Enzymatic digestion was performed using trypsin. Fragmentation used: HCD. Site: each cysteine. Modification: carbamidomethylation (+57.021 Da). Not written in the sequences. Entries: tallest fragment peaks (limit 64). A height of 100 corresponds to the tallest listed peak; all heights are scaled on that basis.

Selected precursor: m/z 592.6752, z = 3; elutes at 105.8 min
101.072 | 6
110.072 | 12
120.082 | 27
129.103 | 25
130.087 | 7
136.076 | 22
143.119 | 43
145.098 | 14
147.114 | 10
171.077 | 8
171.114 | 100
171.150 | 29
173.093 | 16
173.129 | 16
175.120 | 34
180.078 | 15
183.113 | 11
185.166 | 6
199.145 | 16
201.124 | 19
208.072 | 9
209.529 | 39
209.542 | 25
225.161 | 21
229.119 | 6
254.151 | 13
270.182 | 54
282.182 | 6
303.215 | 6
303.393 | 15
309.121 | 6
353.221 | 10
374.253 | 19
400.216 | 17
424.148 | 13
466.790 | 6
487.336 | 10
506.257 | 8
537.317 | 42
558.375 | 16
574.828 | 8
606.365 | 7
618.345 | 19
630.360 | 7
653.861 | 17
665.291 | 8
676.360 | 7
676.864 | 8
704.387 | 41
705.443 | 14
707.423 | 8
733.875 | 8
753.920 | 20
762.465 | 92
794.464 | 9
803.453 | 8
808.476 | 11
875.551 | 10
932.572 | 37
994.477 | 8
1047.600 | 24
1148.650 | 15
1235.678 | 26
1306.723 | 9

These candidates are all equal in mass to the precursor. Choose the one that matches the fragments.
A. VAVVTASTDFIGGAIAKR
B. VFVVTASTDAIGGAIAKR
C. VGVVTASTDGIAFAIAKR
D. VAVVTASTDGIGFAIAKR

Final answer: D, VAVVTASTDGIGFAIAKR.

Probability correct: 0.99
Fragment ions: 175.12 is y1, 303.22 is y2, 374.25 is y3, 487.34 is y4, 558.38 is y5, 705.44 is y6, 762.47 is y7, 875.55 is y8, 932.57 is y9, 466.79 is y9++, 1047.60 is y10, 1148.65 is y11, 574.83 is y11++, 1235.68 is y12, 618.35 is y12++, 1306.72 is y13, 653.86 is y13++, 704.39 is y14++, 753.92 is y15++, 803.45 is y16++, 171.11 is b2, 270.18 is b3, 143.12 is a2, 145.10 is internal TA-CO, 171.15 is internal VV-CO, 173.09 is internal TA, 173.13 is internal VT-CO, 183.11 is internal VT-H2O, 199.15 is internal VV, 201.12 is internal VT, 120.08 is imm(F)